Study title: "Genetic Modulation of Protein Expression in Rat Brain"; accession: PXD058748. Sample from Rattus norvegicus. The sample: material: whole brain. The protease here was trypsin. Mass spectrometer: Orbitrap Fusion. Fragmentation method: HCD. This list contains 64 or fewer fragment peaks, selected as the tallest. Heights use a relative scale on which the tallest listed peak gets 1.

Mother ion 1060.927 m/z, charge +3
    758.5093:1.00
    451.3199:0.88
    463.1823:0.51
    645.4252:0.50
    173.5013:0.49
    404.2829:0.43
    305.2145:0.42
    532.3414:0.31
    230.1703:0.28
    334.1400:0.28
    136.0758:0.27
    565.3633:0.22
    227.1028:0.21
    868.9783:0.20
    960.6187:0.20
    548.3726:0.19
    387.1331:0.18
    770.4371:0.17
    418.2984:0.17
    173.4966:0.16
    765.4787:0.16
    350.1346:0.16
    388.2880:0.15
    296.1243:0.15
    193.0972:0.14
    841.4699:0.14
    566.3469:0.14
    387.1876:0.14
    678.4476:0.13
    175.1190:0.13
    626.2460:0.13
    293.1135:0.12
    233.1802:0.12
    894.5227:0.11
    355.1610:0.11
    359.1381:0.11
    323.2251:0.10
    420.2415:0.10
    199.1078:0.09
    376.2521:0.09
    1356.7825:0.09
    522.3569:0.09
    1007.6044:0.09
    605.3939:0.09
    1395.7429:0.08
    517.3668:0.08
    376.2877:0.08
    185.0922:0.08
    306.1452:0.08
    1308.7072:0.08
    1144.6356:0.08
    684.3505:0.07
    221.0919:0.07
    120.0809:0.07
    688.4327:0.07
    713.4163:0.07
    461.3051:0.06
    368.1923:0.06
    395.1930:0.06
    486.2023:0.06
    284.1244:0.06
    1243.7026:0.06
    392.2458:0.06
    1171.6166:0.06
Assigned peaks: 451.3199 -> y1, 565.3633 -> y2, 678.4476 -> y3, 765.4787 -> y4, 894.5227 -> y5, 1007.6044 -> y6, 404.2829 -> b1, 532.3414 -> b2, 645.4252 -> b3, 758.5093 -> b4, 1144.6356 -> b7, 1243.7026 -> b8, 1356.7825 -> b9, 376.2877 -> a1, 387.1331 -> PEC(cam) internal, 486.2023 -> PEC(cam)V internal, 305.2145 -> whole tag
Peptide candidates:
* (tmtpro)-VQILPEC(cam)VLPSTM(ox)SAVQLESLNK(tmtpro) (0.90)
PTMs: a TMTpro tag on the N-terminus, carbamidomethylation on C7, oxidation on M13 and a TMTpro tag on K23
Molecular formula: C127[13C]14H240N30[15N]4O43S2
Cleavages seen: 13 of 22
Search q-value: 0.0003
From protein: Protein cereblon (Crbn, Q56AP7)
Residues: 185-207
Precursor neutral mass: 3179.759 Da
Order taken from the database: P5-C7, P10-Q17